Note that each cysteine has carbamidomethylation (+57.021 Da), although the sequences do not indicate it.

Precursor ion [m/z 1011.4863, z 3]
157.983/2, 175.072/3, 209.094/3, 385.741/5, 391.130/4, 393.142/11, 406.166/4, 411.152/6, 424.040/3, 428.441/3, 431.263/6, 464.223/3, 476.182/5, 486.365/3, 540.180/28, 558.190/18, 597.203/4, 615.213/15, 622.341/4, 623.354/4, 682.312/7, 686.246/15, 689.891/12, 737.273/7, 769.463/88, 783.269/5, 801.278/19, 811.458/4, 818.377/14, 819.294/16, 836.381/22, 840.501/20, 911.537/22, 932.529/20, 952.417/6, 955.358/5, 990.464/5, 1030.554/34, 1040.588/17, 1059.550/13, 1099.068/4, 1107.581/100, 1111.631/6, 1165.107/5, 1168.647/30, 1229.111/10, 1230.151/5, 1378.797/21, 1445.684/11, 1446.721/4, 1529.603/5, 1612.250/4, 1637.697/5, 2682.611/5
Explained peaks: 431.263 is y_4; 769.463 is y_8; 840.501 is y_9; 911.537 is y_10; 1040.588 is y_11; 1111.631 is y_12; 1168.647 is y_13; 1378.797 is y_15; 689.891 is y_15++; 811.458 is y_17++; 1030.554 is y_21++; 1107.581 is y_23++; 1165.107 is y_24++; 1229.111 is y_26++; 819.294 is b_8; 1099.068 is y_23-NH3++; 209.094 is b_2-H2O; 411.152 is b_4-H2O; 558.190 is b_5-H2O; 615.213 is b_6-H2O; 686.246 is b_7-H2O; 801.278 is b_8-H2O; 955.358 is b_10-H2O; 952.417 is b_19-H2O++; 391.130 is internal M[+15.9949]GAD; 682.312 is internal PPDEKD
Best hit: EPDSM[+15.9949]GADPGPPDEKDPLGAEAAPGALGQVK
Confidence: good, 90%
Backbone bonds with an ion: 13 of 30; Protein match: Microprocessor complex subunit DGCR8 (DGCR8, Q8WYQ5); Protein's organism: Homo sapiens; Order taken from the database: E1-M5, G6-A7, P9-G10, P11-E14, K15-D16, P17-L18, P24-L27, G28-K31

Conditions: The sample was obtained from Homo sapiens. Fragmentation type: HCD.